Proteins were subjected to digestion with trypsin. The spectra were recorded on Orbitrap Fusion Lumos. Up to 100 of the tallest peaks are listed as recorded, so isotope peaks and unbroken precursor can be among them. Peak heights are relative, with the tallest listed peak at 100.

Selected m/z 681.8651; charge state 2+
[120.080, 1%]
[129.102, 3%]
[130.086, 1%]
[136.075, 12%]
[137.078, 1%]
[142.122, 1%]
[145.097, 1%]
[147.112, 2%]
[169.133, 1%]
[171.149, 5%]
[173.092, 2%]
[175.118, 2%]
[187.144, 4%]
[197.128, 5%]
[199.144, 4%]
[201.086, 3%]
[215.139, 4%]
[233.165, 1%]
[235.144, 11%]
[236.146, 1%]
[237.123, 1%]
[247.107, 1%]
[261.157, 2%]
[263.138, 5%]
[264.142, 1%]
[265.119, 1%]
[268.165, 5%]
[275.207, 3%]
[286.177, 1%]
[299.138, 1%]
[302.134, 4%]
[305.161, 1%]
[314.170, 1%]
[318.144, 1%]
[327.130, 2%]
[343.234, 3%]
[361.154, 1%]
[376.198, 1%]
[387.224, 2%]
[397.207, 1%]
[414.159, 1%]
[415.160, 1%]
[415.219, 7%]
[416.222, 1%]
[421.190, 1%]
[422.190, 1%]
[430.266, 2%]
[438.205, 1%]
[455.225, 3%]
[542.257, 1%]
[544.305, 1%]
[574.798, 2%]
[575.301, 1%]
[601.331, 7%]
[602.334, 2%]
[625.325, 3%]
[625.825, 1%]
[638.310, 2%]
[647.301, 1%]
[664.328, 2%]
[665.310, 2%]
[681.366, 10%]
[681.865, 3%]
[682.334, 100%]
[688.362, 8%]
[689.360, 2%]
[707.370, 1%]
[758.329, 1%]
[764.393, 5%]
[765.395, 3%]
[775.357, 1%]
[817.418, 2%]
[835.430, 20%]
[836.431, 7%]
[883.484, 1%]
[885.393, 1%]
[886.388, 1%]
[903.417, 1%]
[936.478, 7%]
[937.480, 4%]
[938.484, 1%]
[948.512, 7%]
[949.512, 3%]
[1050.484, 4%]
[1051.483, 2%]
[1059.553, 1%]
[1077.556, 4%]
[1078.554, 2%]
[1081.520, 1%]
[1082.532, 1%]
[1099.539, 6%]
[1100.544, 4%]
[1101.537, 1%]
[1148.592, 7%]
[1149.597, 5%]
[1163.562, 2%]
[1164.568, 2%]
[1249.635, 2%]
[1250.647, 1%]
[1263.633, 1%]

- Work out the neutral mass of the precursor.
  The m/z less the proton mass (1.00728), all multiplied by 2, is 1361.716 Da.

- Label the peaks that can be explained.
  y1 147.112
y2 275.207
y5 601.331
y6 688.362
y7 835.430
y8 948.512
y9 1077.556
y10 1148.592
y10++ 574.798
y11 1249.635
y11++ 625.325
b2 215.139
b3 286.177
b4 415.219
y1-H2O 129.102
y1-NH3 130.086
y7-H2O 817.418
y9-H2O 1059.553
b2-H2O 197.128
b3-H2O 268.165
b4-H2O 397.207
a2 187.144
a4 387.224
precursor++ 681.865
internal TA-CO 145.097
internal TA 173.092
internal AE 201.086
internal IF-CO 233.165
internal IF 261.157
internal TAE 302.134
internal AEI 314.170
internal PND 327.130
internal SPND 414.159
internal PNDK 455.225
immonium F 120.080
b4 13C 416.222
y10++ 13C 575.301
y5 13C 602.334
y11++ 13C 625.825
y6 13C 689.360
y7 13C 836.431
y8 13C 949.512
y9 13C 1078.554
y10 13C 1149.597
y11 13C 1250.647

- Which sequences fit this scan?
  ITAEIFSPNDKK
Confidence: near certain, 99%
Runners-up: none in contention